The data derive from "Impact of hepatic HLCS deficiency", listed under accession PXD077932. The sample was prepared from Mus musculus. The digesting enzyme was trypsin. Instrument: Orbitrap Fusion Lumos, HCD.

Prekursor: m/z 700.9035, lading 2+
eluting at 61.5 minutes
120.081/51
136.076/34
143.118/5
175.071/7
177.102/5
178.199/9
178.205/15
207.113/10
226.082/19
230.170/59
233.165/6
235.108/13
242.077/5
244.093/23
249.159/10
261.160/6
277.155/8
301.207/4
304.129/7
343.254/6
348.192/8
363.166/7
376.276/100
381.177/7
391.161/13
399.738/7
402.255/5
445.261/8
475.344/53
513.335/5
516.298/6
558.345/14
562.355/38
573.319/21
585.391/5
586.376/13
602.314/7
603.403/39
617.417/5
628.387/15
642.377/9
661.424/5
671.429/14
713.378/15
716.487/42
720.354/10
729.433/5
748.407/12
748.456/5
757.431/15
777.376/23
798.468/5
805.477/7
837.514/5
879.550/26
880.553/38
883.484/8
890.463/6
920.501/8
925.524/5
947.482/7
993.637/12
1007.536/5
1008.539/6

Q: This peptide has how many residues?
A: 10 residues in total.

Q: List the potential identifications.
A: SSSFLYLQVK(+229.16), 99%

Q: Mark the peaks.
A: 120.081 -> immonium F; 136.076 -> immonium Y; 175.071 -> b2; 207.113 -> internal-SF-CO; 230.170 -> intact tag; 233.165 -> internal-FL-CO; 235.108 -> internal-SF; 244.093 -> b3-H2O; 249.159 -> internal-LY-CO; 261.160 -> internal-FL; 277.155 -> internal-LY; 348.192 -> internal-SFL; 376.276 -> y1; 391.161 -> b4-H2O; 475.344 -> y2; 585.391 -> y3-H2O; 586.376 -> y3-NH3; 603.403 -> y3; 716.487 -> y4; 879.550 -> y5

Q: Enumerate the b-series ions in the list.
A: b2.

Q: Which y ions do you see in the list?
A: y1, y2, y3, y4 and y5.

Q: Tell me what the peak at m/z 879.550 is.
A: What appears at m/z 879.550 is y5, namely the last 5 residues (YLQVK), charge 1+.

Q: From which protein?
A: Protein HTATIP2 (Htatip2, Q9Z2G9), residues 138 to 147.